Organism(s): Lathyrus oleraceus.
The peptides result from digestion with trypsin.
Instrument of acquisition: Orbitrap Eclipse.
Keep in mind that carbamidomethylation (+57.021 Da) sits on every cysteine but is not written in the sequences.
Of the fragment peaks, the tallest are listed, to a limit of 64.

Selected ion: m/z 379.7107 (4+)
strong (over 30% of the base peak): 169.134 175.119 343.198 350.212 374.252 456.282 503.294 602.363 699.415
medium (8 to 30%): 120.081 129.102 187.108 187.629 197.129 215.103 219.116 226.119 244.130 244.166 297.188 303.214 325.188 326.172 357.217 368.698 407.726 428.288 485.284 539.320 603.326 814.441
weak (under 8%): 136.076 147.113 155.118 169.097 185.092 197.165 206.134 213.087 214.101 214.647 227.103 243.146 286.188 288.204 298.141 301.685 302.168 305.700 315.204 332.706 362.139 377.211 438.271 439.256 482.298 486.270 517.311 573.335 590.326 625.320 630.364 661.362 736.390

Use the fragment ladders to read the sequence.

Precursor neutral mass is 1514.814 Da (m/z 379.7107, charge state 4+).

y fragments, read from the C-terminus, starting with one water and one proton (19.018):
y1 175.119: +156.101 = R
y2 303.214: +128.095 = K
y3 374.252: +71.038 = A
y4 503.294: +129.042 = E
y5 602.363: +99.069 = V
y6 699.415: +97.052 = P
y7 814.441: +115.026 = D
Whole peptide (MH+) minus the last y ion: 701.38 = an unresolved gap

b ladder from the N-terminus, baseline proton = 1.007:
b2 244.130: +243.123 = a gap that may be D + K, or R + S (this step gives no order)
b3 343.198: +99.068 = V
b4 456.282: +113.084 = L/I

b 456.282 plus y 814.441 differs from the neutral mass plus two protons by 246.11 = a gap that may be M(+15.99) + V (this step gives no order)

Partial sequence: [gap 243.123]VL[gap 246.11]DPVEAKR. Mass does not tell L from I, so L stands for either.

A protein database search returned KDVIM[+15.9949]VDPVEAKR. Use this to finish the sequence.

Gap 243.123 -> KD (243.122)
Gap 246.11 -> M[+15.9949]V (246.104)
Its calculated mass is 1514.813 Da, and the precursor gives 1514.814.

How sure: 99%
Identified fragments:
169.134	internal-PV-28
175.119	y_1
185.092	internal-DP-28
187.108	internal-DV-28
187.629	y_3^2
197.129	internal-PV
213.087	internal-DP
215.103	internal-DV
226.119	b_2-18
227.103	b_2-17
243.146	y_4-18^2
244.130	b_2
286.188	y_2-17
301.685	y_5^2
303.214	y_2
315.204	a_3
325.188	b_3-18
326.172	b_3-17
343.198	b_3
350.212	y_6^2
362.139	internal-M[+15.9949]VD
374.252	y_3
407.726	y_7^2
428.288	a_4
438.271	b_4-18
439.256	b_4-17
456.282	b_4
485.284	y_4-18
486.270	y_4-17
503.294	y_4
539.320	b_5-64
602.363	y_5
699.415	y_6
814.441	y_7